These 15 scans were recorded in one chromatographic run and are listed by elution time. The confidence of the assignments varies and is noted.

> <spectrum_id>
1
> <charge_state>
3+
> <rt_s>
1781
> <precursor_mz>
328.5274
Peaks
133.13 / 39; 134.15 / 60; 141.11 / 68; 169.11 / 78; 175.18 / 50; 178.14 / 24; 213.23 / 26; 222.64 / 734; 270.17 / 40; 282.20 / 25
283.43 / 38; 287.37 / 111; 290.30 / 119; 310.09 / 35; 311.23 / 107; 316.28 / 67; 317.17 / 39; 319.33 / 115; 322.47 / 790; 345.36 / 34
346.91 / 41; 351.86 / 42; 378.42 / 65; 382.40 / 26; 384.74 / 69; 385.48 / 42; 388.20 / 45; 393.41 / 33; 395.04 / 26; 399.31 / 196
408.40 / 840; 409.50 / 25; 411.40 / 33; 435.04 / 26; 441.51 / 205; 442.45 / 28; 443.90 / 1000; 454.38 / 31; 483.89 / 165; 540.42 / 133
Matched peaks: 141.11 is a2 | 169.11 is b2 | 175.18 is y1 | 222.64 is y3^2+ | 282.20 is b3 | 287.37 is y4^2+ | 322.47 is parent-H2O^3+ | 351.86 is y5^2+ | 399.31 is y6-H2O^2+ | 408.40 is y6^2+ | 443.90 is y7^2+ | 540.42 is b5
Possible identities:
- PALEELRR (0.95)

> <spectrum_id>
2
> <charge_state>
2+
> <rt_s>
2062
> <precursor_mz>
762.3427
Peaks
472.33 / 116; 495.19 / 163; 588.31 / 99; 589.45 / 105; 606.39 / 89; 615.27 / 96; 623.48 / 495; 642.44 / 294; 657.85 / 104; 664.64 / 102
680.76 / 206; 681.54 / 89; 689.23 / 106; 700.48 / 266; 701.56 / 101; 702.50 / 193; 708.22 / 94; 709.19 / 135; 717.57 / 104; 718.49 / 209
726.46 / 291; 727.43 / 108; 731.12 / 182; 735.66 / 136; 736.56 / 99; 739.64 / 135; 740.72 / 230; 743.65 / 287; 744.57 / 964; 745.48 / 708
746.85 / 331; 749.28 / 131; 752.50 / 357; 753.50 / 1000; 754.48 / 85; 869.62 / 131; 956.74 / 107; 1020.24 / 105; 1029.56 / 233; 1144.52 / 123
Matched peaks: 472.33 is y4 | 495.19 is b4 | 623.48 is y11^2+ | 642.44 is y6 | 753.50 is parent-H2O^2+ | 869.62 is y8 | 1029.56 is y9 | 1144.52 is y10
Possible identities:
- YN(+0.98)TDC(+57.02)VQGLTHSK (0.98)

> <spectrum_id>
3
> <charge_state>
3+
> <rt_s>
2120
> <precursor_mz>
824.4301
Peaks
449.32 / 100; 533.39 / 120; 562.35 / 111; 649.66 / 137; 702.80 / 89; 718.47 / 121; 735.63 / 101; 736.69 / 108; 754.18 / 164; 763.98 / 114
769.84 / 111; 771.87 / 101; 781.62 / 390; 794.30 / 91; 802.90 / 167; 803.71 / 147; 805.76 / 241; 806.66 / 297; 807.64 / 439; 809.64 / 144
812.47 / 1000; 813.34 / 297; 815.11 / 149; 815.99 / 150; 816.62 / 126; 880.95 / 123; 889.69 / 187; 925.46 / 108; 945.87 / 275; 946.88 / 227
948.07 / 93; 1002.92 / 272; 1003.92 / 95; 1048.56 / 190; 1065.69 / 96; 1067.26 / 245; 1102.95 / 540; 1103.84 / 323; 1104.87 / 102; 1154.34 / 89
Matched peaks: 562.35 is b5-H2O | 649.66 is y11^2+ | 735.63 is y19^3+ | 889.69 is y15^2+ | 1002.92 is y17^2+ | 1067.26 is y18^2+ | 1102.95 is y19^2+
Possible identities:
- EHAELLQQSHSHKDEILQTVK at M+1 (0.60)
- EHAELLQQSHSHKDEILQ(+0.98)TVK (0.10)
- EHAELLQQ(+0.98)SHSHKDEILQTVK (0.10)
- EHAELLQ(+0.98)QSHSHKDEILQTVK (0.05)

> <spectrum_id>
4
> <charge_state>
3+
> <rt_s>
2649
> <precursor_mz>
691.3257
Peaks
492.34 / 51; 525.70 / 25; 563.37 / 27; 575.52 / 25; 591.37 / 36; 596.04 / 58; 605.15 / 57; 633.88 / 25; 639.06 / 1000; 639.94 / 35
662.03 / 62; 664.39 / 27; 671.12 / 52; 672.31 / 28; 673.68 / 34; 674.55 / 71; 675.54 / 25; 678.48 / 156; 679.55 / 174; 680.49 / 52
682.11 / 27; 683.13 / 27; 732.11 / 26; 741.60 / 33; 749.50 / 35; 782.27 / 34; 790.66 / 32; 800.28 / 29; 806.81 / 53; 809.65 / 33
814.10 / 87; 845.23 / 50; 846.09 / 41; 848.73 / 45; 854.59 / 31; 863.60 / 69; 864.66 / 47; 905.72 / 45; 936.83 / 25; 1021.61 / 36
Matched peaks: 492.34 is y4 | 575.52 is y11^2+ | 591.37 is y5 | 662.03 is b12^2+ | 678.48 is y6 | 749.50 is y7 | 790.66 is b15^2+ | 863.60 is y8 | 864.66 is y8 isotope | 1021.61 is y10
Possible identities:
- IHVSDQELQSANASVDDSR at M+1 (0.65)
- IHVSDQELQSAN(+0.98)ASVDDSR (0.10)
- IHVSDQELQ(+0.98)SANASVDDSR (0.10)

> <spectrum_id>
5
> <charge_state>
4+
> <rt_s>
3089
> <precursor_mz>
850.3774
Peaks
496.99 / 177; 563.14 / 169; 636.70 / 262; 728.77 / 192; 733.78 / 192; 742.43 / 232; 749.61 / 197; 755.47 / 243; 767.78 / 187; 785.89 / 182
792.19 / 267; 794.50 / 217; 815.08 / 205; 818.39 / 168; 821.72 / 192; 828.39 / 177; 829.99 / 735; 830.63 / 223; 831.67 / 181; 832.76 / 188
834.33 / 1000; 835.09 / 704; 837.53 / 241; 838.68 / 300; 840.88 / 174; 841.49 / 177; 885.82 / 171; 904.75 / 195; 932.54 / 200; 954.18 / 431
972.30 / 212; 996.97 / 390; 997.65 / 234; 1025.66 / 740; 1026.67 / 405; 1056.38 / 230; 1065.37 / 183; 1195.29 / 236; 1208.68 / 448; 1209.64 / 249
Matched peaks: 785.89 is y14^2+ | 794.50 is y7 | 821.72 is y15^2+ | 885.82 is y16^2+ | 904.75 is y23^3+ | 954.18 is y17^2+ | 972.30 is b16^2+ | 1195.29 is b20^2+
Possible identities:
- M(+15.99)TVAHMWFDNQIHEADTTEDQSGATFDKR at M+1 (0.35)
- MTVAHM(+15.99)WFDN(+0.98)QIHEADTTEDQSGATFDKR (0.20)
- M(+15.99)TVAHMWFDN(+0.98)QIHEADTTEDQSGATFDKR (0.20)
- M(+15.99)TVAHMWFDNQ(+0.98)IHEADTTEDQSGATFDKR (0.10)

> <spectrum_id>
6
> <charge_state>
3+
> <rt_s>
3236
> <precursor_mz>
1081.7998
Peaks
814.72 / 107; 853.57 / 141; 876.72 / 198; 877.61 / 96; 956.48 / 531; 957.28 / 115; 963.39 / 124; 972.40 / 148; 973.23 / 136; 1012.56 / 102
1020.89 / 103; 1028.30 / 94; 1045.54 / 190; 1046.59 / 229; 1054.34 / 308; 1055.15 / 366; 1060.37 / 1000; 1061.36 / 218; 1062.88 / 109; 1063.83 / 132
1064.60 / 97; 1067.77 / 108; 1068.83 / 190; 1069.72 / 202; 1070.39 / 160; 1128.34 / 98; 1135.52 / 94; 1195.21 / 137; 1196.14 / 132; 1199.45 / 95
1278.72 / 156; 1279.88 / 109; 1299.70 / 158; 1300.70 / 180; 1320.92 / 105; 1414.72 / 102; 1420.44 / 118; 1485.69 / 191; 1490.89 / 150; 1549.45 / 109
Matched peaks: 853.57 is y8 | 876.72 is y16^2+ | 972.40 is b16^2+ | 1054.34 is y19^2+ | 1135.52 is b9 | 1278.72 is y22^2+ | 1299.70 is y12 | 1414.72 is y13 | 1485.69 is y14
Possible identities:
- MTVAHM(+15.99)WFDN(+0.98)QIHEADTTEDQSGATFDK at M+1 (0.55)
- MTVAHM(+15.99)WFDNQ(+0.98)IHEADTTEDQSGATFDK at M+1 (0.15)
- MTVAHM(+15.99)WFDNQIHEADTTEDQSGATFDK at M+2 (0.10)
- M(+15.99)TVAHMWFDNQIHEADTTEDQSGATFDK at M+2 (0.05)

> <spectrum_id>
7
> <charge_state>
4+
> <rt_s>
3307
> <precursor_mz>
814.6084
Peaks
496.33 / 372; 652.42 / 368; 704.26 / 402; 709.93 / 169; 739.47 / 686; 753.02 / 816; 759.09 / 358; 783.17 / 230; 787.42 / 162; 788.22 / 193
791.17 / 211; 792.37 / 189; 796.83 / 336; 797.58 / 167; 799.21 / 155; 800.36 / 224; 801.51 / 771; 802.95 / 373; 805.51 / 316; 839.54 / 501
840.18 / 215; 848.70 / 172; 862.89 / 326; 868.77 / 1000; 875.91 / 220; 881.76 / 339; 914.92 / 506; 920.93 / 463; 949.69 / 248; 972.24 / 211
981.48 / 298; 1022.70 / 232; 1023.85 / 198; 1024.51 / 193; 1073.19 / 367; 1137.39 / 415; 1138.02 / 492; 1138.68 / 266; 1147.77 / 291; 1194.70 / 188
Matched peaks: 496.33 is y4 | 652.42 is y6 | 739.47 is y7 | 759.09 is b19^3+ | 868.77 is b22^3+ | 914.92 is b15^2+ | 920.93 is b24^3+ | 981.48 is y9 | 1138.02 is b19^2+
Possible identities:
- MTVAHM(+15.99)WFDN(+0.98)QIHEADTTENQSGVSFDK (0.30)
- M(+15.99)TVAHMWFDN(+0.98)QIHEADTTENQSGVSFDK (0.25)
- M(+15.99)TVAHMWFDNQIHEADTTENQSGVSFDK at M+1 (0.15)
- M(+15.99)TVAHMWFDNQ(+0.98)IHEADTTENQSGVSFDK (0.10)

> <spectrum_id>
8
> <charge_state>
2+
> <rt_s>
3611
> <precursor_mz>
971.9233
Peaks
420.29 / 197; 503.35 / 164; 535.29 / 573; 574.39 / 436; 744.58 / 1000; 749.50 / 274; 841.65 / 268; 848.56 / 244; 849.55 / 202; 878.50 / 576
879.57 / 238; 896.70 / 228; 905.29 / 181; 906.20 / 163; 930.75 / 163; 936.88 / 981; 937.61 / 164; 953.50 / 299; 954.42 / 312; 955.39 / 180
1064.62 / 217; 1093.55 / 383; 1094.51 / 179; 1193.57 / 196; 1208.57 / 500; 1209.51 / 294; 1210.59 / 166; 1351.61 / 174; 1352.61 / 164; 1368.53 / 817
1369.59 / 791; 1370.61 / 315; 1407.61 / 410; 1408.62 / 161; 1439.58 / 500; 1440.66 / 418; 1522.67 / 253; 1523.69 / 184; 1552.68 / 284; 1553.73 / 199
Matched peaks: 420.29 is y3 | 503.35 is b4 | 535.29 is y4 | 574.39 is b5 | 749.50 is y6 | 841.65 is y14^2+ | 878.50 is y7 | 879.57 is y7 isotope | 1064.62 is b9 | 1093.55 is y9 | 1094.51 is y9 isotope | 1193.57 is b10 | 1208.57 is y10 | 1209.51 is y10 isotope | 1351.61 is y11-NH3 | 1352.61 is y11-NH3 isotope | 1368.53 is y11 | 1369.59 is y11 isotope | 1407.61 is b12 | 1408.62 is b12 isotope | 1439.58 is y12 | 1440.66 is y12 isotope | 1522.67 is b13 | 1523.69 is b13 isotope | 1552.68 is y13 | 1553.73 is y13 isotope
Possible identities:
- FLELAC(+57.02)DSQEDVDSWK at M+1 (0.85)

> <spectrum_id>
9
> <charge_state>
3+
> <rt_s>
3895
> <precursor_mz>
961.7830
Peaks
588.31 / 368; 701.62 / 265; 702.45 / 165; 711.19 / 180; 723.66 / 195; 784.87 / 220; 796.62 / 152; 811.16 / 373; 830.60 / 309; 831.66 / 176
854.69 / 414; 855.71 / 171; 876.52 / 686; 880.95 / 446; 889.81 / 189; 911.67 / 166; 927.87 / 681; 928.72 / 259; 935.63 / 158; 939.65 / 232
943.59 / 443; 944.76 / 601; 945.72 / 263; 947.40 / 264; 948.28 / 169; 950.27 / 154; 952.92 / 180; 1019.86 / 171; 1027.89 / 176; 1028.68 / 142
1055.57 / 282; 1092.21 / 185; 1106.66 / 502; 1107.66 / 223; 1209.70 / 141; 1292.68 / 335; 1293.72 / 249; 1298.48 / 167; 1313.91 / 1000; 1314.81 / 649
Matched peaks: 588.31 is y6 | 711.19 is y13^2+ | 784.87 is y14^2+ | 796.62 is b13^2+ | 830.60 is y8 | 831.66 is y8 isotope | 876.52 is y23^3+ | 889.81 is b15^2+ | 939.65 is y17-H2O^2+ | 943.59 is y9 | 1027.89 is b17^2+ | 1092.21 is b18^2+ | 1106.66 is y10 | 1107.66 is y10 isotope | 1292.68 is y12 | 1293.72 is y12 isotope | 1313.91 is y23^2+
Possible identities:
- EQPLDEEM(+15.99)KEAFQN(+0.98)AYLELGGLGER (0.75)
- EQPLDEEM(+15.99)KEAFQ(+0.98)NAYLELGGLGER (0.10)

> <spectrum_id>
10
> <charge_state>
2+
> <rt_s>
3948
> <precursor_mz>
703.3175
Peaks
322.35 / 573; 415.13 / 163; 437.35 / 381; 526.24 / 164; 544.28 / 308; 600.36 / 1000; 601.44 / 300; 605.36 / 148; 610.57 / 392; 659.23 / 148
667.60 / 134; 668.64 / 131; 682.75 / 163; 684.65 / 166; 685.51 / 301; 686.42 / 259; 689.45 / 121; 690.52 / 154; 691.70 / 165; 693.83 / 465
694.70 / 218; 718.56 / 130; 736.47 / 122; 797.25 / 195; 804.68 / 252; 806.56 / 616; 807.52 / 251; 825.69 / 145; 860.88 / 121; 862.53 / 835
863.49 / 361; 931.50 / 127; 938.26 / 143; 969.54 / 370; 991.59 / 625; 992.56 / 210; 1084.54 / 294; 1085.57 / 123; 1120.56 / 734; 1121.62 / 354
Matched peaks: 322.35 is y2 | 437.35 is y3 | 526.24 is b5-H2O | 544.28 is b5 | 600.36 is y4 | 601.44 is y4 isotope | 610.57 is y9^2+ | 689.45 is b6-H2O | 693.83 is parent-H2O^2+ | 806.56 is b7 | 807.52 is b7 isotope | 862.53 is y6 | 863.49 is y6 isotope | 969.54 is b8 | 991.59 is y7 | 992.56 is y7 isotope | 1084.54 is b9 | 1085.57 is b9 isotope | 1120.56 is y8 | 1121.62 is y8 isotope
Possible identities:
- N(+0.98)AVEEYVYDFR (0.98)

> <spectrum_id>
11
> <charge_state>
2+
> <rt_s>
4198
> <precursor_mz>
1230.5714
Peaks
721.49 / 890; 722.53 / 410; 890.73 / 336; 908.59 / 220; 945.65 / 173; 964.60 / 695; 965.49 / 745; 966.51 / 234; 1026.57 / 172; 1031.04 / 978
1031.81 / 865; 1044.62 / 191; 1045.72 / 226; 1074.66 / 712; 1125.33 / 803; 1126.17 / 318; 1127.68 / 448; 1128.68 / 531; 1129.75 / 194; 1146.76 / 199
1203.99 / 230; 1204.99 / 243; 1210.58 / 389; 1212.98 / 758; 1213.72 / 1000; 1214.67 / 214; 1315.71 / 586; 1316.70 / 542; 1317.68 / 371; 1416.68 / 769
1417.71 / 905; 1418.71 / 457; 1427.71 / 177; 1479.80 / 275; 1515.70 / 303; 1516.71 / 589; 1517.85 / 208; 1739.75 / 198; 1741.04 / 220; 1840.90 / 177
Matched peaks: 721.49 is y6 | 722.53 is y6 isotope | 945.65 is b8 | 964.60 is y8 | 1026.57 is b9-H2O | 1044.62 is b9 | 1127.68 is y9 | 1315.71 is y11 | 1316.70 is y11 isotope | 1416.68 is y12 | 1515.70 is y13 | 1739.75 is b15 | 1840.90 is b16
Possible identities:
- LVTSPC(+71.04)C(+57.02)IVTSTYGWTANMER (0.35)

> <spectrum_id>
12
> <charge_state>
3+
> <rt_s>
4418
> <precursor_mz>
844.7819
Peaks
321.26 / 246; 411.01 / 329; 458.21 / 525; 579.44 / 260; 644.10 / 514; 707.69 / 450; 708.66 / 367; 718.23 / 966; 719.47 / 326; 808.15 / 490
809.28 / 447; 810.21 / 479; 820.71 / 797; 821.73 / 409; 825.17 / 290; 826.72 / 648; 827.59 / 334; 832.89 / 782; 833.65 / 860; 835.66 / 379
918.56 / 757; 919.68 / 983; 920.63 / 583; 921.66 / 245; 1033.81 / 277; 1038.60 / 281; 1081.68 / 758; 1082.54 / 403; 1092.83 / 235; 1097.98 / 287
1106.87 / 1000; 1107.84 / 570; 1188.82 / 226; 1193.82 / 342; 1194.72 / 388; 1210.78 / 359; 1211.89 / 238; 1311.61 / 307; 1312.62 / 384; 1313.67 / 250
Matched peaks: 321.26 is y2 | 411.01 is b7^2+ | 458.21 is y3 | 579.44 is b5 | 820.71 is b7 | 821.73 is b7 isotope | 918.56 is y7 | 919.68 is b8 | 920.63 is b8 isotope | 1033.81 is b9 | 1081.68 is y8 | 1082.54 is y8 isotope | 1092.83 is a10 | 1097.98 is b19-H2O^2+ | 1106.87 is b19^2+ | 1188.82 is y20^2+ | 1193.82 is b20^2+ | 1210.78 is y9 | 1211.89 is y9 isotope | 1311.61 is y10
Possible identities:
- RPLVLQLVNSTTEYAEFLHC(+71.04)K (0.75)

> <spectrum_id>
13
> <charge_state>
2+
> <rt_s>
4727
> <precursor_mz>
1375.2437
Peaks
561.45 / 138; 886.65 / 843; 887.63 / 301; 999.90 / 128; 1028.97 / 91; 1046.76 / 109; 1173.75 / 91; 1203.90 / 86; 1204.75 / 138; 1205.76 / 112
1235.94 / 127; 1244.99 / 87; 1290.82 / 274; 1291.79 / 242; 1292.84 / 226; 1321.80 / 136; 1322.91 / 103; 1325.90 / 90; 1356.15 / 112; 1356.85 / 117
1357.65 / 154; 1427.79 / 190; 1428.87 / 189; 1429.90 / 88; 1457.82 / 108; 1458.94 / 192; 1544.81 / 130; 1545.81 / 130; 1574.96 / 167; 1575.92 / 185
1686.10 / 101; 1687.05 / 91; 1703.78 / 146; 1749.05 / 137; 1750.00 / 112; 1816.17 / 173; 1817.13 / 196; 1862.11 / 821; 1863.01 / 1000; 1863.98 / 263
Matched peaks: 561.45 is y5 | 886.65 is y8 | 887.63 is y8 isotope | 999.90 is y9 | 1173.75 is b10 | 1203.90 is y11 | 1244.99 is b22^2+ | 1290.82 is y12 | 1291.79 is y12 isotope | 1427.79 is y13 | 1428.87 is y13 isotope | 1457.82 is b12 | 1544.81 is b13 | 1545.81 is b13 isotope | 1574.96 is y14 | 1575.92 is y14 isotope | 1749.05 is b15 | 1750.00 is b15 isotope | 1816.17 is y16 | 1817.13 is y16 isotope | 1862.11 is b16 | 1863.01 is b16 isotope
Possible identities:
- VTNTQIFQLQFHSGFIPLDTTVLK at M+2 (0.40)
- VTNTQIFQLQ(+0.98)FHSGFIPLDTTVLK at M+1 (0.20)
- VTN(+0.98)TQIFQLQFHSGFIPLDTTVLK at M+1 (0.15)
- VTNTQIFQ(+0.98)LQFHSGFIPLDTTVLK at M+1 (0.05)

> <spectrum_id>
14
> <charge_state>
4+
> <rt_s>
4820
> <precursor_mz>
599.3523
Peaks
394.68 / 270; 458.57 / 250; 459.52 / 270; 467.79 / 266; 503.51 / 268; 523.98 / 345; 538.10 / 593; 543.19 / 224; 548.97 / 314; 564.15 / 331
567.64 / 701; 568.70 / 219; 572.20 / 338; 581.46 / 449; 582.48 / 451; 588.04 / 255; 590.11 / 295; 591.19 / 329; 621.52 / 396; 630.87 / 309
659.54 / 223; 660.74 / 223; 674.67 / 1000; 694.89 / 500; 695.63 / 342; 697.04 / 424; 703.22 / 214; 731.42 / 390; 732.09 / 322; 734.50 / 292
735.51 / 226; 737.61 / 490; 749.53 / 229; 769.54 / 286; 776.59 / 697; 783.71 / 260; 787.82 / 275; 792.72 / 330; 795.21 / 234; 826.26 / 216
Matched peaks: 523.98 is b10^2+ | 567.64 is b11^2+ | 621.52 is y5 | 630.87 is y11^2+ | 660.74 is b13^2+ | 674.67 is y12^2+ | 749.53 is y6 | 787.82 is y14^2+
Possible identities:
- KLAPPLVTLLSGEPEVQYVALR at M+1 (0.85)

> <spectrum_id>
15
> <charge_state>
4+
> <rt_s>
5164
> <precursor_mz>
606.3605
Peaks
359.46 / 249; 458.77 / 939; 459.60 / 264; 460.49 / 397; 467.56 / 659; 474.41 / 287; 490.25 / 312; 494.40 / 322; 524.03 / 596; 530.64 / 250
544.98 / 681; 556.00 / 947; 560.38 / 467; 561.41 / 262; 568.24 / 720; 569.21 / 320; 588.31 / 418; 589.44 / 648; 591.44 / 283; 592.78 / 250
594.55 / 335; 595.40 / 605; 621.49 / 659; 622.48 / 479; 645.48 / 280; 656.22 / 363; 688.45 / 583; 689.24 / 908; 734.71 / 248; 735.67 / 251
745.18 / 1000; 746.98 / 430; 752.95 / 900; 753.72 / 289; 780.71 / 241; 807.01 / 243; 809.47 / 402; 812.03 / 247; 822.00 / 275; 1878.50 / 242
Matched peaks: 359.46 is y3 | 467.56 is b9^2+ | 524.03 is b10^2+ | 544.98 is y9^2+ | 621.49 is y5 | 688.45 is y12^2+ | 745.18 is y13^2+ | 780.71 is b15^2+
Possible identities:
- KLAPPLVTLLSAEPELQYVALR at M+1 (0.90)

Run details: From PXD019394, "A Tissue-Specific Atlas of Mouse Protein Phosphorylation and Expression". Source organism: Mus musculus. Sample conditions: run type: fraction series; material: brain; extract: whole proteome, in-gel tryptic digest; fraction: 5. The digest was prepared with trypsin. MS instrument: LTQ Orbitrap | fragmentation: CID. Fragment m/z values are accurate only to about 0.5.